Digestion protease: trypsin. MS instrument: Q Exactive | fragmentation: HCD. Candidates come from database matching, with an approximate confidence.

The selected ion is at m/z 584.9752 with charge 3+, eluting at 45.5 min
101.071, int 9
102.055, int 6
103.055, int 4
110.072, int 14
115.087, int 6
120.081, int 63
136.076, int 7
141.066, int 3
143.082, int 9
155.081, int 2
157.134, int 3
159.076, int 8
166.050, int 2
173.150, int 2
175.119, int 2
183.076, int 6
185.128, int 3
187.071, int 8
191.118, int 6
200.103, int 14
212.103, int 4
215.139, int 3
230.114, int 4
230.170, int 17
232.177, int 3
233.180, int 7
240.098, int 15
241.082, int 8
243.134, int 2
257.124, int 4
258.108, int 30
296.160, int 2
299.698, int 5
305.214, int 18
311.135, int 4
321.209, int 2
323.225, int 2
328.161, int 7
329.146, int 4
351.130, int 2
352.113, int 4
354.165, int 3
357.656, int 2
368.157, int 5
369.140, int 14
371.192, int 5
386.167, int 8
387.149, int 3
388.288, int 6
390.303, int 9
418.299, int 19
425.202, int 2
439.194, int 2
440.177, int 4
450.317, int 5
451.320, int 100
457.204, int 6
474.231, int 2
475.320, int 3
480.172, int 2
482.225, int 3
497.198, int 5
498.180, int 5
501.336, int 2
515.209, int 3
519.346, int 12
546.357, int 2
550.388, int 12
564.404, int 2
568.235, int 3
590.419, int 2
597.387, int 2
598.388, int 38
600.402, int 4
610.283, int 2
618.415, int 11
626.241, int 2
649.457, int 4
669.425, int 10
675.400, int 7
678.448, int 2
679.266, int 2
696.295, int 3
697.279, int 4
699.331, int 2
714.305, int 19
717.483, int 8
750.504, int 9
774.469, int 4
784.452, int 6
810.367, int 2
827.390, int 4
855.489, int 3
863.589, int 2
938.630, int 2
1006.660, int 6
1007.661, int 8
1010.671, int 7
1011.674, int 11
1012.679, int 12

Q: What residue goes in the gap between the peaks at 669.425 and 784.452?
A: The difference is 115.027, which corresponds to aspartate (D), residue mass 115.027.

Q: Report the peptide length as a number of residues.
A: 13 amino acid residues.

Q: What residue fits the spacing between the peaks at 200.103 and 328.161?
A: The gap is 128.058, which matches glutamine (Q), residue mass 128.059.

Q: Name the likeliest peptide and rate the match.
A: {"AQQEQELAADAFK(+304.21)": "high"}

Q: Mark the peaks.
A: 451.32 y1; 598.39 y2; 299.70 y2^2+; 669.43 y3; 784.45 y4; 855.49 y5; 200.10 b2; 328.16 b3; 457.20 b4; 714.31 b6; 827.39 b7; 183.08 b2-17; 311.14 b3-17; 439.19 b4-18; 440.18 b4-17; 568.24 b5-17; 696.30 b6-18; 697.28 b6-17; 810.37 b7-17; 258.11 internal AAD; 329.15 internal AADA; 368.16 internal QQE-18; 369.14 internal EQE-18; 371.19 internal QEL; 386.17 internal QQE; 387.15 internal EQE; 515.21 internal QEQE; 101.07 immonium Q; 102.06 immonium E; 120.08 immonium F; 305.21 intact tag

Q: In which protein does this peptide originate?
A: Glucosidase 2 subunit beta (PRKCSH, P14314), residues 207 to 219.

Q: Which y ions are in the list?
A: y1, y2, y3, y4 and y5.

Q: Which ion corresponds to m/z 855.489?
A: The ion observed at m/z 855.489 is y5. It represents the last 5 residues (ADAFK), charge 1+.